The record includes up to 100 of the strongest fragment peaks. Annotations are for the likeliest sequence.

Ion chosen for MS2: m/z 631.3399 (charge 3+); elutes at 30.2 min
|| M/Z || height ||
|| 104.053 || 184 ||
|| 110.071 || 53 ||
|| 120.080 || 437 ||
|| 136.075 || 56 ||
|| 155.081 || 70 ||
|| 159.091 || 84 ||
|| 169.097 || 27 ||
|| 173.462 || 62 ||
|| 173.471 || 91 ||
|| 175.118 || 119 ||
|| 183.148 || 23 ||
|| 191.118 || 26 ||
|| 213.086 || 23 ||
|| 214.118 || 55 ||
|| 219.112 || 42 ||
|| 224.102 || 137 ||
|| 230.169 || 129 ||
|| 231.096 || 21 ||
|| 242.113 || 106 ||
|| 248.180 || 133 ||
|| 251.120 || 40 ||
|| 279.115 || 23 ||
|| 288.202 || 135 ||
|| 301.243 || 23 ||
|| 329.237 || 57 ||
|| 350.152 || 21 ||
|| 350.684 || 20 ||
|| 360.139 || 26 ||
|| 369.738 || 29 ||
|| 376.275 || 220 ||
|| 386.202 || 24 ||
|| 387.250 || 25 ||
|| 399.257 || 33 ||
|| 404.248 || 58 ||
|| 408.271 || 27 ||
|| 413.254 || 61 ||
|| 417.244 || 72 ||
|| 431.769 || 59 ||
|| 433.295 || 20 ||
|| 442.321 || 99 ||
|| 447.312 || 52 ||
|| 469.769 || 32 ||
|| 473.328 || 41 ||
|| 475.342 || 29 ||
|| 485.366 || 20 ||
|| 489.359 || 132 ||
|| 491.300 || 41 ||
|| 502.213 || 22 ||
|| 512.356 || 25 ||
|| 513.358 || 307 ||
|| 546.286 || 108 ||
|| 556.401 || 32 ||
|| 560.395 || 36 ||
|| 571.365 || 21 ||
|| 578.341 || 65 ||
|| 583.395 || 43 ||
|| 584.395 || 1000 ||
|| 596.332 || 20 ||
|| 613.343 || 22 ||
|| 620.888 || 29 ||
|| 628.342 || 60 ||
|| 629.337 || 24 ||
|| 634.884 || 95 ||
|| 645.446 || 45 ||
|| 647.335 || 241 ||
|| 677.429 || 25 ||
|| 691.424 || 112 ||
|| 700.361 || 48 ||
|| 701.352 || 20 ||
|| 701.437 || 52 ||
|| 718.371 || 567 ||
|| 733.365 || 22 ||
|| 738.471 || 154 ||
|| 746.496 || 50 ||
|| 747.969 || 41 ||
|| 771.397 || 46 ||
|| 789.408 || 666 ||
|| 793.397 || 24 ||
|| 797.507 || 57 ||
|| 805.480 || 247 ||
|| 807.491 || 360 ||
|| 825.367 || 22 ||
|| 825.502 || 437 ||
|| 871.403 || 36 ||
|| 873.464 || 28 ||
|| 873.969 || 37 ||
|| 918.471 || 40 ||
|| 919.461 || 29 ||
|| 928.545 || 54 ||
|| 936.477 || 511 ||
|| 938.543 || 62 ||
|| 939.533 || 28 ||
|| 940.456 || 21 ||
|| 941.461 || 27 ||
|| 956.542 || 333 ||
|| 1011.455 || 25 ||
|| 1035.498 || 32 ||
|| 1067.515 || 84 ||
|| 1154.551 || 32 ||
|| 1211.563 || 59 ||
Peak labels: y1 (175.118), y2 (288.202), y3 (417.244), y4 (546.286), y5 (647.335), y6 (718.371), y7 (789.408), y8 (936.477), y9 (1067.515), y10 (1154.551), y11 (1211.563), b1 (329.237), b2 (442.321), b3 (513.358), b4 (584.395), b6 (738.471), b7 (825.502), b8 (956.542), y6-H2O (700.361), y6-H2O(2+) (350.684), y7-H2O (771.397), y7-H2O(2+) (386.202), y8-H2O (918.471), b7-H2O (807.491), a1 (301.243), a3 (485.366), a4 (556.401), a7 (797.507), a8 (928.545), int PG (155.081), int AP (169.097), int FA-CO (191.118), int TE-H2O (213.086), int FA (219.112), int PGS-H2O (224.102), int TE (231.096), int PGS (242.113), int MF-CO (251.120), int MF (279.115), int MFA (350.152), int TEE (360.139), imm M (104.053), imm F (120.080), cleaved tag (230.169)
Candidate peptides:
* (tmt)-VLAAPGSMFAATEEIR - very strong
Modified residues: a TMT 6/10/11-plex tag on the N-terminus; Error: -5.1 ppm; Protein: Aromatic amino acid aminotransferase-like protein (CTHT_0062120, G0SE20); Taxon: Chaetomium thermophilum; Observed mass: 1890.998 Da; Residues the ladder does not order: none

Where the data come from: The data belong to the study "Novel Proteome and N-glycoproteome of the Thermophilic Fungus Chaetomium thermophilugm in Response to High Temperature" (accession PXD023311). Sample species: Thermochaetoides thermophila. Recorded for this sample: strain: CGMCC 3.17990; material: mycelium; medium: CCM medium; time: 3 days growth; temperature: 30, 50 and 55 °C mixed in one TMT set; fraction: 8. The proteins had been digested by trypsin. Recorded with HCD fragmentation (instrument: Q Exactive Plus).